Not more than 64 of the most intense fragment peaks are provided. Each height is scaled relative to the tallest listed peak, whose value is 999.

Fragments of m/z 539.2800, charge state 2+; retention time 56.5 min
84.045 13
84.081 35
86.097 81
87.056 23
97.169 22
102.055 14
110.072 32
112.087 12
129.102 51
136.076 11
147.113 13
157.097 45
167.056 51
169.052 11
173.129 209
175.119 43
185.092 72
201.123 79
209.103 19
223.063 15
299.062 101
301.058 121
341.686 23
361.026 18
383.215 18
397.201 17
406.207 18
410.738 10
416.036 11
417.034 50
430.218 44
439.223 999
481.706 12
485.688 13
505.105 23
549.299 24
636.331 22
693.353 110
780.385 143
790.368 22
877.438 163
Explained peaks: 175.119 -> y1 +R, 549.299 -> y5, 636.331 -> y6 +S, 693.353 -> y7 +G, 780.385 -> y8 +S, 877.438 -> y9 +P, 439.223 -> y9^2, 201.123 -> b2 +SL, 430.218 -> y9-18^2, 173.129 -> a2, 157.097 -> int(PS-28), 185.092 -> int(PS), 86.097 -> imm(L/I), 112.087 -> imm(R-17)
Possible identities:
  SLPSGSSSLSR 99%
Molecular formula: C43H76N14O18; Mass error: -0.7 ppm; Backbone bonds with an ion: 6 of 10; Neutral mass: 1076.545 Da; Stretches of unproven order: S1-L2, S7-S10

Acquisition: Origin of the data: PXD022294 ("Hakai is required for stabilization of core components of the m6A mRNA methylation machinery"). Organism: Drosophila melanogaster. Experimental condition: strain: S2R+; material: cells; genotype: control knockdown (lacZ dsRNA). The peptides come from proteins digested with trypsin. Spectra from Q Exactive Plus, fragmentation method HCD.